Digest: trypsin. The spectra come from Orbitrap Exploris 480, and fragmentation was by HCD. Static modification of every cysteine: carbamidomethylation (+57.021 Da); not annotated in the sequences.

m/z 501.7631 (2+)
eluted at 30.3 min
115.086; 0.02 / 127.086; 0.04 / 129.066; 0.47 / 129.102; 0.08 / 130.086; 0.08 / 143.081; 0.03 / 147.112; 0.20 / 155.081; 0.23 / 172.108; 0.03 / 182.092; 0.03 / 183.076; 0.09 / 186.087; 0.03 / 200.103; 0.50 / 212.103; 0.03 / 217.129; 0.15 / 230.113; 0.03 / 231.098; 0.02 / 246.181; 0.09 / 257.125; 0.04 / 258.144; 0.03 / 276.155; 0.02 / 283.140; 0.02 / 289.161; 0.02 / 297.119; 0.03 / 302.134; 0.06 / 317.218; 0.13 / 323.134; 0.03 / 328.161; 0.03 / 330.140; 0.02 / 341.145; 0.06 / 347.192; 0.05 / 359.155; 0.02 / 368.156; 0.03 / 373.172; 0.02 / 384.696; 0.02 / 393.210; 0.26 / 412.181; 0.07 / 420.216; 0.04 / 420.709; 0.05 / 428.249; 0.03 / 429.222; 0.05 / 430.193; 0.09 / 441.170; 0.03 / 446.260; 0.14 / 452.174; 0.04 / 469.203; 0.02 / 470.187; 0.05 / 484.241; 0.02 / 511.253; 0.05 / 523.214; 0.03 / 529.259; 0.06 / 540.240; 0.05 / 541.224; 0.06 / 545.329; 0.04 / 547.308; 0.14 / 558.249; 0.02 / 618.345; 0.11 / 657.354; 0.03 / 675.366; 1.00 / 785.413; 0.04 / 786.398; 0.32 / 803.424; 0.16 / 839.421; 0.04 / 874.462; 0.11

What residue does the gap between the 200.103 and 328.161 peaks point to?
With a residue mass of 128.059, glutamine (Q) matches the gap of 128.058.

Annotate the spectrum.
y1 +K (147.11); y2 +V (246.18); y3 +A (317.22); y4 +E (446.26); y5 +T (547.31); y6 +A (618.35); y7 +G (675.37); y8 +Q (803.42); y9 +A (874.46); b2 +GA (129.07); b3 +A (200.10); b4 +Q (328.16); y1-H2O (129.10); y1-NH3 (130.09); y4-H2O (428.25); y7-H2O (657.35); y8-H2O (785.41); y8-NH3 (786.40); y8-H2O^2+ (393.21); y9-NH3^2+ (429.22); b3-H2O (182.09); b5-NH3 (368.16); b7-NH3 (540.24); a3 (172.11); int AA-CO (115.09); int AA (143.08); int QG (186.09); int GAT-H2O (212.10); int GAT (230.11); int TE (231.10); int AQG (257.13); int ATE (302.13); int GATE (359.16); int ATEA (373.17)

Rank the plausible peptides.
{"GAAQGATEAVK": 0.99}

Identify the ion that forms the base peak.
m/z 675.366 represents y7, namely the last 7 residues (GATEAVK), charge 1+.

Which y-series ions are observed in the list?
y1, y2, y3, y4, y5, y6, y7, y8 and y9.

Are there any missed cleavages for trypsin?
No missed cleavages.